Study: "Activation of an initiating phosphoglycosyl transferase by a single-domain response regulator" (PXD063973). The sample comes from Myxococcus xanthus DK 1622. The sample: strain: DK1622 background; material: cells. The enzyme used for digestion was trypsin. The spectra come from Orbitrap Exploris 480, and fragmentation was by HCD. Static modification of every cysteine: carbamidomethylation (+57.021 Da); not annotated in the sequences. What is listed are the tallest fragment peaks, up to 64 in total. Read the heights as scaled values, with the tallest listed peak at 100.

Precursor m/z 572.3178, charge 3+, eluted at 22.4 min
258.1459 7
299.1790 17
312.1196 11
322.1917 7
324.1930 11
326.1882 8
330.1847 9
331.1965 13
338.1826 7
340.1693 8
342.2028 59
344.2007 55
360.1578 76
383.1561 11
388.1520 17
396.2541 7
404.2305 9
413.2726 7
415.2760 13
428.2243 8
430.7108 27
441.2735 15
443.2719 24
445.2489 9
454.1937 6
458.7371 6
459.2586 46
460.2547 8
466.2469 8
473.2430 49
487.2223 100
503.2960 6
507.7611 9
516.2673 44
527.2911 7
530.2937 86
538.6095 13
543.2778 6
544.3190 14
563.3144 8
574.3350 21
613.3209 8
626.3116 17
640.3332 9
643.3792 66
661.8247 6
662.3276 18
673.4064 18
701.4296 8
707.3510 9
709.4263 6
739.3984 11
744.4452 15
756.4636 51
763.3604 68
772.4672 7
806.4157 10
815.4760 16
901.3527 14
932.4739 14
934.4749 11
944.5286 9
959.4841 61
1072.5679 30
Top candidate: GYLKGDEPVIIAGASPK
Confidence in the match: 90%
Other candidates: -
Molecular formula: C78H127N19O24
Monoisotopic mass: 1713.9301 Da
Precursor mass error: +0.8 ppm
Intensity explained: 34%
Backbone bonds with an ion: 7 of 16
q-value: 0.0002
Neutral mass: 1713.932 Da
Peptide ends: one end was not made by the enzyme
Fragment annotation:
y6+	530.29
b7+	763.36
y7+	643.38
b9+	959.48
y8+	756.46
y5+	459.26
b10+	1072.57
b8++	430.71
y3+	331.20
b4-NH3+	445.25
y7++	322.19